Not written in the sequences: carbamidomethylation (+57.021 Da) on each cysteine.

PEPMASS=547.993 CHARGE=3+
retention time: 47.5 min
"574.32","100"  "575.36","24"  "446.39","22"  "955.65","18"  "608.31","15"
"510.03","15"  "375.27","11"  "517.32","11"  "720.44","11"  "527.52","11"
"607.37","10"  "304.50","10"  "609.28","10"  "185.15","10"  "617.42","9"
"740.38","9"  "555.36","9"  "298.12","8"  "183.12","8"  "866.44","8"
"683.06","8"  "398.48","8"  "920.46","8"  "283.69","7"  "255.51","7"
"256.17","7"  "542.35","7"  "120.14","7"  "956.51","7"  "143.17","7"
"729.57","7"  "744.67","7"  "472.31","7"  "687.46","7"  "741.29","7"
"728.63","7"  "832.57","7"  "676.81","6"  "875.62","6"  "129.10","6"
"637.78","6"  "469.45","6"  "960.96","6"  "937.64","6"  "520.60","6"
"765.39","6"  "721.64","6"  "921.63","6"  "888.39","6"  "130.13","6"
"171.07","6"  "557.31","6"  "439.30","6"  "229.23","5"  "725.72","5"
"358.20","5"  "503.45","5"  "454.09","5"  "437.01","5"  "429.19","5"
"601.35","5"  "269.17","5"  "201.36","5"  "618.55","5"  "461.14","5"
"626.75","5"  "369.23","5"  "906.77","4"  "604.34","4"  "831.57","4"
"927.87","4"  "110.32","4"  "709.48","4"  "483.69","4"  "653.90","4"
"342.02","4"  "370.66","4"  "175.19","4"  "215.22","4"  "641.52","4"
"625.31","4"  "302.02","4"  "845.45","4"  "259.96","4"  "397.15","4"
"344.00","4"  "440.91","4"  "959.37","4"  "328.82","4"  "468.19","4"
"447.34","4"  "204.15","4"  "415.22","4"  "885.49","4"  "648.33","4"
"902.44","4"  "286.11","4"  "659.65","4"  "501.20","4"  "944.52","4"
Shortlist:
1) KSVLVVGGASGLGAATVR	confident, 99%
Chemical formula: C71H128N22O22 | Backbone bonds with an ion: 9 of 17 | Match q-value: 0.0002 | Organism: Methylorubrum extorquens | Neutral mass: 1640.957 Da | Order not shown by the fragments: K1-V5, V6-G8, S10-G11, T16-V17
Fragment ions:
y1	175.19
b3-NH3	298.12
y3	375.27
y4	446.39
y4 isotope	447.34
y5	517.32
b5	527.52
y6	574.32
y6 isotope	575.36
y14++ or b6-H2O	608.31
y7	687.46
b8	740.38
y9	831.57
y10	902.44
b11	955.65
b11 isotope	956.51

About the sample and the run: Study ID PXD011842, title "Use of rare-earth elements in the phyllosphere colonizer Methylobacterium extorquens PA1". Species of origin: Methylorubrum extorquens PA1. Sample details: strain: PA1; material: bacterial cells. The proteins were cleaved with trypsin. The fragmentation method was HCD, and the measurements were made on Orbitrap Fusion. MS2 resolution: low (0.5 m/z tolerance).